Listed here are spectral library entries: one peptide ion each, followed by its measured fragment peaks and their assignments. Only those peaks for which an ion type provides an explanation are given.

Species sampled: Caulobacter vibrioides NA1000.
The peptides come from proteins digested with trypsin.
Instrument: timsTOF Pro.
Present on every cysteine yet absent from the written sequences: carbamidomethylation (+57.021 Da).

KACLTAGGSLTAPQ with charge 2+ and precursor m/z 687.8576
244.128 100 y2
315.165 36 y3
342.160 5 b3-H2O
423.709 7 b9++
473.251 14 b4
557.292 7 b12-H2O++
574.307 9 b5
627.328 5 b6-H2O
645.331 8 b6
702.363 12 b7
828.404 10 b9-H2O
846.419 23 b9
942.481 5 b10-NH3
959.495 6 b10
1042.546 8 b11-H2O
1060.556 22 b11
1113.575 22 b12-H2O
1131.584 49 b12
Confidence: 0.99

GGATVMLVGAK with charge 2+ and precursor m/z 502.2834
212.102 3 internal-GAT-H2O
230.113 3 internal-GAT
245.130 2 internal-ML
269.124 6 b4-H2O
275.172 19 y3
287.134 5 b4
344.201 4 internal-VML
368.192 11 b5-H2O
374.241 15 y4
436.261 5 y9-H2O++
487.326 20 y5
493.274 3 precursor-H2O++
493.778 3 precursor-NH3++
499.236 3 b6-H2O
612.317 4 b7-H2O
618.364 100 y6
717.434 52 y7
800.473 5 y8-H2O
818.480 38 y8
871.504 7 y9-H2O
Confidence: 0.99

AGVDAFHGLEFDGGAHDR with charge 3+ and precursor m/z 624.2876
278.135 8 y5++
285.137 5 internal-FH
290.146 8 y2
364.156 15 y7++
386.205 5 a5
410.181 5 y3-NH3
414.196 6 b5
427.204 21 y3
447.220 14 internal-GLEF
493.209 5 y9-H2O++
498.242 11 y4
581.602 7 y16+++
612.283 100 y6
621.276 5 b12-H2O++
655.799 33 y12++
727.306 31 y7
755.353 7 b8
868.429 10 b9
874.380 22 y8
1003.434 5 y9
1173.530 14 y11
1457.654 11 y13
1528.689 17 y14
1625.706 20 y15-H2O
1643.724 56 y15
1742.787 22 y16
1781.809 7 y17-H2O
1799.814 61 y17
1870.849 31 precursor
Confidence: 0.99